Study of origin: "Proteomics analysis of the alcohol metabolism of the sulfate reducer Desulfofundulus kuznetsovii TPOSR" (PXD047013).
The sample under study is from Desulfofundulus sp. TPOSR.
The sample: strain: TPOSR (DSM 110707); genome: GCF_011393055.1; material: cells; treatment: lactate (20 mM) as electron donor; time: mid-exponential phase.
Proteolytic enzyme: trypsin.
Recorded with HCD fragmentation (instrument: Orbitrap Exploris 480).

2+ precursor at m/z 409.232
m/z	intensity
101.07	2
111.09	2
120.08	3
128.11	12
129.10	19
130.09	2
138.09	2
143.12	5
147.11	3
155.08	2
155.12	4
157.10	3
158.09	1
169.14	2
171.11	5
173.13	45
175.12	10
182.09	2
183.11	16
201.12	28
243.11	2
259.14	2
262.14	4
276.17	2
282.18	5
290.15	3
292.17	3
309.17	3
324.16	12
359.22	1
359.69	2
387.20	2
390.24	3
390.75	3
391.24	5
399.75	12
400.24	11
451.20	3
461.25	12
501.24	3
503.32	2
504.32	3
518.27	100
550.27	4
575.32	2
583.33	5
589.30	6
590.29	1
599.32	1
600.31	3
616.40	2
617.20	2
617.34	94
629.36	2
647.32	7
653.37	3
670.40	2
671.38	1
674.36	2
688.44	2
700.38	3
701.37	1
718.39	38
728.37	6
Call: VTVGGQTR
P(correct): 0.99
PTMs: none
Chemical formula: C33H60N12O12
Theoretical neutral mass: 816.4454 Da
Explained intensity: 71%
Backbone bonds with an ion: 6 of 7
Stretches of unproven order: G5-Q6
Assignments: 101.07 Q immonium, 129.10 internal-VG-CO, 157.10 internal-VG, 158.09 y_1-NH3, 173.13 a_2, 175.12 y_1, 183.11 b_2-H2O, 201.12 b_2, 243.11 internal-GGQ, 259.14 y_2-NH3, 276.17 y_2, 282.18 b_3-H2O, 309.17 y_6^2, 387.20 y_3-NH3, 461.25 y_4, 501.24 y_5-NH3, 518.27 y_5, 599.32 y_6-H2O, 600.31 y_6-NH3, 617.34 y_6, 700.38 y_7-H2O, 718.39 y_7